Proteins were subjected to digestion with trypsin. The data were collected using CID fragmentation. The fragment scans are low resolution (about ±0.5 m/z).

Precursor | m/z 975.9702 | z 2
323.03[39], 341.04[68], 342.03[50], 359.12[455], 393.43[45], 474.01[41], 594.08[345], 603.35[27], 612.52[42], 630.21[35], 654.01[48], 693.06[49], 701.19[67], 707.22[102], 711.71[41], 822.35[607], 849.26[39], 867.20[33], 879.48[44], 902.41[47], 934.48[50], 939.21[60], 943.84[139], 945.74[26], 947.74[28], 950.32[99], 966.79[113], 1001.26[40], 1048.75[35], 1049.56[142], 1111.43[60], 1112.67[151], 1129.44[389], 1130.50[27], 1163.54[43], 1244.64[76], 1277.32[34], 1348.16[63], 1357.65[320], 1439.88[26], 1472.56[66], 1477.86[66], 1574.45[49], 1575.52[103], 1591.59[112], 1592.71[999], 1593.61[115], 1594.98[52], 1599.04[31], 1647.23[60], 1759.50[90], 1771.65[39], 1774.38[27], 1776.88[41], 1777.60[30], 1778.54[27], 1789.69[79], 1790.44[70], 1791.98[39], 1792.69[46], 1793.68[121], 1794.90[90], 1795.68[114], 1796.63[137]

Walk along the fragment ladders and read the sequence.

From precursor m/z 975.9702 and charge 2+, the neutral mass comes to 1949.926 Da.

y ions in order from the C-terminus, measured from water plus a proton (19.018):
y? 359.12: +340.10 = a stretch that the mass alone does not identify
y? 474.01: +114.89 = D
y? 603.35: +129.34 = E
y? 902.41: +299.06 = a gap that could be L/I + W
y? 1001.26: +98.85 = V
y? 1129.44: +128.18 = Q
y? 1244.64: +115.20 = D
y? 1357.65: +113.01 = L/I
y? 1472.56: +114.91 = D
What remains between the final y ion and the whole peptide (MH+)? 478.37 = possibly S + S, after taking off the terminal +304.21

b series | from N-terminus | start H+ (1.007):
b? 594.08: +593.07 = a gap that could be C(+57.02) + E, after taking off the terminal +304.21
b? 707.22: +113.14 = L/I
b? 822.35: +115.13 = D
b? 950.32: +127.97 = Q
b? 1049.56: +99.24 = V
b? 1163.54: +113.98 = N
b? 1592.71: +429.17 = a stretch that the mass alone does not identify
b? 1776.88: +184.17 = a gap that could be A + L/I, or P + S
Beyond the last b ion, up to the whole peptide (MH+, less water): 156.04 = R

Given the precursor mass, the b ion at 1163.54 and the y ion at 603.35 break bonds that are 185.05 apart: a gap that could be A + N, or G + Q

That gives [478.37]DLDQVN[185.05]ED[184.17]R; these steps do not settle the rest. Each L may be isoleucine.

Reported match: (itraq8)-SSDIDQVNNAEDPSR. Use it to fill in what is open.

The gap of 478.37 is (itraq8)-SS, calculated 478.269.
The gap of 185.05 is NA, calculated 185.080.
The gap of 184.17 is PS, calculated 184.085.
Total: 1949.923 Da calculated, 1949.926 Da from the precursor.

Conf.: near certain, 99%
Explained peaks:
mz,ion
1592.71,b12
822.35,b5
359.12,y3
1129.44,y10
594.08,b3
1357.65,y12
1049.56,b7
1593.61,b12 13C
966.79,parent-H2O++
1575.52,b12-NH3
707.22,b4
950.32,b6
1244.64,y11
341.04,y3-H2O
1472.56,y13
1111.43,y10-H2O
902.41,y8
1163.54,b8
474.01,y4
1776.88,b14
1001.26,y9
603.35,y5
1130.50,y10 13C